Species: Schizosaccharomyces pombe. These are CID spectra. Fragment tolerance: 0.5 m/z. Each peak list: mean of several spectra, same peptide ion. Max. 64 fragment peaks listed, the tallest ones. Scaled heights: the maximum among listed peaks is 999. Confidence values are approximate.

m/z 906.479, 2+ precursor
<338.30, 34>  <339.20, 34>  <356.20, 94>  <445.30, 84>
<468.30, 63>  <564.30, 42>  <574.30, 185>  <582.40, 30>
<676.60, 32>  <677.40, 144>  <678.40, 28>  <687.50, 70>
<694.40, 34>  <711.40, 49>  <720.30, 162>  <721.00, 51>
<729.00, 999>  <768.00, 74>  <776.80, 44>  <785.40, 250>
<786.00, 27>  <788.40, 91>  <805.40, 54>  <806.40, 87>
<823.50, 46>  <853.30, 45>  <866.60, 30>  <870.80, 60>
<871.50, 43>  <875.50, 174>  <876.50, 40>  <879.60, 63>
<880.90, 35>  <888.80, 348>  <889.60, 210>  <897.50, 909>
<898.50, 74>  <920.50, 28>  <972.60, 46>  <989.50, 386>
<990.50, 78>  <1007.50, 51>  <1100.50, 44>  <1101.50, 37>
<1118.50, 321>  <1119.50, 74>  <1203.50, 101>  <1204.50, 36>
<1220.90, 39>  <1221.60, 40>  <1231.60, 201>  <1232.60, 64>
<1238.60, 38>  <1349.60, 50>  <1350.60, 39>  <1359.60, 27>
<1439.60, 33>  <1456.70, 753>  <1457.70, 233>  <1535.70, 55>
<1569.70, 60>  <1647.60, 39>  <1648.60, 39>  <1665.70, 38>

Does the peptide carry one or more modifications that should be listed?
No reportable modification.

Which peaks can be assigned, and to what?
y4 (445.30), y5 +E (574.30), y6 +I (687.50), y7 +T (788.40), y8 +S (875.50), y9 +N (989.50), y10 +E (1118.50), y11 +L (1231.60), y12 +Q (1359.60), y13 +P (1456.70), y13++ (729.00), y14++ +L (785.40), b3 +QNL (356.20), b6 +PQL (694.40), b7 +E (823.50), b11 (1238.60), y10-H2O (1100.50), b3-H2O (338.30), b3-NH3 (339.20), b5-NH3 (564.30), b6-NH3 (677.40), b7-H2O (805.40), b7-NH3 (806.40), b8-NH3 (920.50), b9-NH3 (1007.50), b11-NH3 (1221.60), b12-H2O (1349.60), b14-NH3 (1535.70), precursor-H2O++ (897.50), b6-NH3 isotope (678.40), y8 isotope (876.50), y9 isotope (990.50), y10 isotope (1119.50), y11 isotope (1232.60), y13 isotope (1457.70)

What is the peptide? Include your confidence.
QNLPQLENSTIENALK
Conf.: 99%

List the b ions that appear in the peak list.
b3, b6, b7 and b11.